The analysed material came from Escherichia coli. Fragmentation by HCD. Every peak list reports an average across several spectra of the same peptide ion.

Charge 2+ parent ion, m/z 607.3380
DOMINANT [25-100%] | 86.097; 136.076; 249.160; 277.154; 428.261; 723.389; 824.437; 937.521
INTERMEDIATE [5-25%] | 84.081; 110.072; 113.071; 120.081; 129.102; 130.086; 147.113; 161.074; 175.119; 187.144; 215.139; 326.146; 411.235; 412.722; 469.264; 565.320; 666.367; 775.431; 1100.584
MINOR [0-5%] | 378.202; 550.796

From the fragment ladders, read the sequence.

Precursor record: m/z 607.3380 | charge 2+ | neutral mass 1212.661 Da.

y series, read from the C-terminus, starting from water plus a proton (19.018):
y1 175.119: +156.101 = R
y ion 428.261: +253.142 = tentatively P + R, order unknown
y ion 565.320: +137.059 = H
y ion 666.367: +101.047 = T
y ion 723.389: +57.022 = G
y ion 824.437: +101.048 = T
y ion 937.521: +113.084 = L/I
y ion 1100.584: +163.063 = Y
Difference between MH+ and the last y ion: 113.08 = L/I

That gives LYLTGTH{253.142}R; these steps do not settle the rest. I and L are not distinguished.

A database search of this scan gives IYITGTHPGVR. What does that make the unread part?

Gap 253.142 -> PGV (253.143)
Total: 1212.662 Da calculated, 1212.661 Da from the precursor.

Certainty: confident
Fragment matches: 175.119: y1, 428.261: y4, 565.320: y5, 666.367: y6, 723.389: y7, 824.437: y8, 412.722: y8^2, 937.521: y9, 469.264: y9^2, 1100.584: y10, 550.796: y10^2, 277.154: b2, 411.235: y4-17, 249.160: a2, 187.144: IT-28 internal, 215.139: IT internal, 378.202: YIT internal, 86.097: imm(L/I), 110.072: imm(H), 136.076: imm(Y)